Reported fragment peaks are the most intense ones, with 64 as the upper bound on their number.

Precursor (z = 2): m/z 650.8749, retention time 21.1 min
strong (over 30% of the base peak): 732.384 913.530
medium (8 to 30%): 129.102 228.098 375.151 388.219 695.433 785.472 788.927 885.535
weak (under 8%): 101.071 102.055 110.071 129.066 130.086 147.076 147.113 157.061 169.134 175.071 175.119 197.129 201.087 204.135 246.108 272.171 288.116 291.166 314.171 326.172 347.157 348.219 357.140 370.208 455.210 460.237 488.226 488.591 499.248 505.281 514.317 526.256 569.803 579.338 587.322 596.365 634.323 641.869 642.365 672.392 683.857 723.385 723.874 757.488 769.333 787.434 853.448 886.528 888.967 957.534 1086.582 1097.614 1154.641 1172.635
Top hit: MRIITGLQPSGK
Reliability: confident
Mods: none; Formula: C56H101N17O16S; Precursor mass error: +1.5 ppm; Cleavages seen: 7 of 11; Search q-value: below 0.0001; Protein: Tryptophan--tRNA ligase (trpS, B2ULC6); Organism: Akkermansia muciniphila; Observed mass: 1299.735 Da; Order taken from the database: M1-I4, T5-G6
Annotation:
| m/z | ion |
|---|---|
| 101.071 | Q immonium |
| 129.102 | y(1)-H2O+ |
| 130.086 | y(1)-NH3+ |
| 147.113 | y(1)+ |
| 204.135 | y(2)+ |
| 291.166 | y(3)+ |
| 370.208 | y(4)-H2O+ |
| 388.219 | y(4)+ |
| 499.248 | y(5)-NH3+ |
| 514.317 | b(4)+ |
| 641.869 | precursor-H2O++ |
| 642.365 | precursor-NH3++ |
| 672.392 | b(6)+ |
| 785.472 | b(7)+ |
| 787.434 | y(8)+ |
| 885.535 | a(8)+ |
| 913.530 | b(8)+ |
| 1097.614 | b(10)+ |
| 1154.641 | b(11)+ |
Likely also present: SSAEIPVEEAQDVPARPR/3 at m/z 651.00, with b(2)+ 175.071, y(1)+ 175.119, b(3)+ 246.108, y(2)+ 272.171, b(4)+ 375.151, y(5)+ 596.365, y(6)+ 695.433

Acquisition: The sample is from Akkermansia muciniphila ATCC BAA-835. Experimental condition: strain: MucT (ATCC BAA-835); material: cells; medium: basal medium; treatment: vehicle control; time: 21 h. Protease used: trypsin. Instrument: Orbitrap Exploris 480; fragmentation: HCD.